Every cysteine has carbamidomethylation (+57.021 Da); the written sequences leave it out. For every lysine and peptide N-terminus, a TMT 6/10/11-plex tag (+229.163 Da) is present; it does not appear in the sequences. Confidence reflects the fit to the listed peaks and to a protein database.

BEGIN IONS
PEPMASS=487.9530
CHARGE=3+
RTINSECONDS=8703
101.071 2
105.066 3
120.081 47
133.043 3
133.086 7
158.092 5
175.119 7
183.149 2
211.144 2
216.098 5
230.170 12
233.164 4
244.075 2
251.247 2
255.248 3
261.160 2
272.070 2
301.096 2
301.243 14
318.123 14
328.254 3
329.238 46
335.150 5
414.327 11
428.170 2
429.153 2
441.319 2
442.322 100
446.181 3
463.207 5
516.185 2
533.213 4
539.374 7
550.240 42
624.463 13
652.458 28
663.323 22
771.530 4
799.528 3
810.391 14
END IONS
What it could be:
1. VIPLFISQCR | 0.99
Modifications: only the fixed ones | Chemical formula: C64[13C]4H113N16[15N]O16S | Theoretical neutral mass: 1460.8376 Da | Precursor error: -0.3 ppm | Bonds covered: 9 of 9 | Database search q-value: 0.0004 | Precursor neutral mass: 1460.837 Da
Peak labels: {"175.119": "y1 +R", "335.150": "y2 +C", "463.207": "y3 +Q", "550.240": "y4 +S", "663.323": "y5 +I", "810.391": "y6 +F", "329.238": "b1 +V", "442.322": "b2 +I", "539.374": "b3 +P", "652.458": "b4 +L", "799.528": "b5 +F", "158.092": "y1-17", "318.123": "y2-17", "446.181": "y3-17", "533.213": "y4-17", "301.243": "a1", "414.327": "a2", "624.463": "a4", "771.530": "a5", "183.149": "internal-IP-28", "211.144": "internal-IP", "216.098": "internal-SQ", "233.164": "internal-LF-28", "261.160": "internal-LF", "101.071": "imm(Q)", "120.081": "imm(F)", "133.043": "imm(C(cam))", "230.170": "cleaved tag"}

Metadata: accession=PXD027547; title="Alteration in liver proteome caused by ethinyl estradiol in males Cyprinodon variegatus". The sample derives from Cyprinodon variegatus. Sample details: run type: fraction series; material: liver; sex: male; TMT mix: 5 ethinyl estradiol 100 ng/L pools and 5 solvent control (DMSO) pools; time: 7 days exposure. Proteins were proteolysed with trypsin. Instrument for these spectra: LTQ Orbitrap Elite.